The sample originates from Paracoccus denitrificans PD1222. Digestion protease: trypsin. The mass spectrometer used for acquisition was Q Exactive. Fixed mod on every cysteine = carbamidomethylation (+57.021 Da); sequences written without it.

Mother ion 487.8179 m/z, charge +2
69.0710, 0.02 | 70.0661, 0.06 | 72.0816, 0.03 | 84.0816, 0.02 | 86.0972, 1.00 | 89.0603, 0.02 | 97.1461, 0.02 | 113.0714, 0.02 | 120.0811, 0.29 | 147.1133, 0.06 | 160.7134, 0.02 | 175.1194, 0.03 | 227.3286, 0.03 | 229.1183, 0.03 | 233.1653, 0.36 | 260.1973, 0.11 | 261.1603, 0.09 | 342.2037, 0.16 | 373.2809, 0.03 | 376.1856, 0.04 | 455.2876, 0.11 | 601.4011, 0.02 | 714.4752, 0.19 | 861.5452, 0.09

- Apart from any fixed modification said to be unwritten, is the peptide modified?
  No, none to report.

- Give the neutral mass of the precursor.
  The expression (m/z − 1.00728) × 2 evaluates to 973.621 Da.

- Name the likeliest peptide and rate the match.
  IFLDLLLK - 99%

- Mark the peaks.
  imm. K-NH3 = 84.0816; imm. L/I = 86.0972; imm. F = 120.0811; y1 = 147.1133; internal LD = 229.1183; a2 = 233.1653; y2 = 260.1973; b2 = 261.1603; internal LDL = 342.2037; y3 = 373.2809; internal FLD = 376.1856; internal LDLL = 455.2876; y6 = 714.4752; y7 = 861.5452

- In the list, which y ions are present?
  y1, y2, y3, y6 and y7.

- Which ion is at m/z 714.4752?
  Ion y6 is the peak at m/z 714.4752: the last 6 residues (LDLLLK), charge 1+.

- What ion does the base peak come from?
  The peak at m/z 86.0972 comes from imm. L/I, that is, the immonium ion of leucine or isoleucine.